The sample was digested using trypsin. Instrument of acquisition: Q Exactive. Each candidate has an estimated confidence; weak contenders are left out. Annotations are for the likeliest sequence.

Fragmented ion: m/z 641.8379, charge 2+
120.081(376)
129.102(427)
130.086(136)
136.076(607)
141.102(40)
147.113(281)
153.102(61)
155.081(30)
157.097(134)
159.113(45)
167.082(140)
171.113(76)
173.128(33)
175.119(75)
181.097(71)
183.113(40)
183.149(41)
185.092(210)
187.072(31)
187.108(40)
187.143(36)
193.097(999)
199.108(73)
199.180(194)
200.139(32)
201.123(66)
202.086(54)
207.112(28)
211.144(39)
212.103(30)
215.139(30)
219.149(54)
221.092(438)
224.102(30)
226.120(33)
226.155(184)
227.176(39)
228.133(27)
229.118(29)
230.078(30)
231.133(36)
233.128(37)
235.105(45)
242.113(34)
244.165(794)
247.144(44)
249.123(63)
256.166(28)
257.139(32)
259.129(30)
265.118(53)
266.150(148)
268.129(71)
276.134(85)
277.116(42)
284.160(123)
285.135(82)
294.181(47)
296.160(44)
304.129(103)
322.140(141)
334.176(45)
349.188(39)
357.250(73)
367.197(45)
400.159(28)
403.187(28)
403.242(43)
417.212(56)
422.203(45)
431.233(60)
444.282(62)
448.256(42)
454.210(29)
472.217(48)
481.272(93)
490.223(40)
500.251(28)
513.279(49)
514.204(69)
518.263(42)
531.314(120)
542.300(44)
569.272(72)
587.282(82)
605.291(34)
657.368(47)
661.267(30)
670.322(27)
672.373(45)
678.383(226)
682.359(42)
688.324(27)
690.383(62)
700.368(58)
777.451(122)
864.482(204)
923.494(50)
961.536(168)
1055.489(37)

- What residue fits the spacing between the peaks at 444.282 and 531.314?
  It works out to 87.032, which fits serine (S) (residue mass 87.032).

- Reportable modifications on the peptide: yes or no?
  No, none to report.

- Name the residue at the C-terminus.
  Residue: lysine (K).

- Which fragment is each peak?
  y1 147.113; y2 244.165; y3 357.250; y4 444.282; y5 531.314; y6 678.383; y7 777.451; y8 864.482; y9 961.536; y9++ 481.272; b2 221.092; b3 322.140; b6 605.291; y1-H2O 129.102; y1-NH3 130.086; y2-H2O 226.155; b3-H2O 304.129; b6-H2O 587.282; a2 193.097; int. PS-CO 157.097; int. SV-CO 159.113; int. PS-H2O 167.082; int. TP-CO 171.113; int. SL-CO 173.128; int. TP-H2O 181.097; int. SL-H2O 183.113; int. LP-CO 183.149; int. PS 185.092; int. SV 187.108; int. TP 199.108; int. SL 201.123; int. FS-CO 207.112; int. LP 211.144; int. VF-CO 219.149; int. FS 235.105; int. VF 247.144; int. YT 265.118; int. PSV-H2O 266.150; int. PSV 284.160; int. SVF 334.176; int. PSVFS 518.263; imm(F) 120.081; imm(Y) 136.076

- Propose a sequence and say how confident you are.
  GYTPSVFSSLPK [confident]